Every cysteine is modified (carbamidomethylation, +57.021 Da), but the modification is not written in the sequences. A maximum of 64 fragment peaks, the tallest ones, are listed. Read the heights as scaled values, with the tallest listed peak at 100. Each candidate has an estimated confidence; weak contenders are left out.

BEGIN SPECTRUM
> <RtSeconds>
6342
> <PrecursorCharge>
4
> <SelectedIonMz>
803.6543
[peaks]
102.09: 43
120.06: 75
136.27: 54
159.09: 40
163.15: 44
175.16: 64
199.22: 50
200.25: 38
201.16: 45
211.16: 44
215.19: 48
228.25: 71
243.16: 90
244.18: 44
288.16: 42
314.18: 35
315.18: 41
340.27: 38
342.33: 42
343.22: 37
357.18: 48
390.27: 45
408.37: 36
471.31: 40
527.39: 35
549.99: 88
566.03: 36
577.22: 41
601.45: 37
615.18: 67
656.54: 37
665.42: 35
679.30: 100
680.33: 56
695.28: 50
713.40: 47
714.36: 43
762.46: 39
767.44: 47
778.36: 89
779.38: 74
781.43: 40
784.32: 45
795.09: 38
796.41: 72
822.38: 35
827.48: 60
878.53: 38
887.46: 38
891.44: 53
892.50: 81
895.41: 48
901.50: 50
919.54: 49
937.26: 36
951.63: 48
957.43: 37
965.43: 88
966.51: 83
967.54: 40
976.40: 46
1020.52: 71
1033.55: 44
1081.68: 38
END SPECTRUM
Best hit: VQENIEAVNTVLEEIDAHEIPTLM(ox)VM(ox)NK (prob. 0.90)
PTMs: oxidation on M24 and oxidation on M26
Elemental formula: C137H227N35O49S2
Error: +2.9 ppm
Cleavages seen: 10 of 27
Order not shown by the fragments: V1-Q2, I5-E6, V8-L12, I15-I20, P21-T22, L23-V25, M26-K28
What each peak is:
228.25	b2
243.16	y2-H2O
357.18	b3
408.37	y3
471.31	b4
713.40	b6
767.44	y6
784.32	b7
822.38	y14^2
951.63	y16^2
965.43	y8

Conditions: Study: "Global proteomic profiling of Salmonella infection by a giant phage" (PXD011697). Taxon: Salmonella phage SPN3US. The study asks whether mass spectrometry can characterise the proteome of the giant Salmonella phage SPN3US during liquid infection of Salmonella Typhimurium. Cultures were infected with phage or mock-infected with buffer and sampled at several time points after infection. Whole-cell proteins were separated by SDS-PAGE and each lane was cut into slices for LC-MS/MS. The sample: material: cells; medium: M9CA medium with glucose. Digestion of the proteins employed trypsin. Instrument of acquisition: Orbitrap Fusion Lumos. MS2 resolution: low (0.5 m/z tolerance).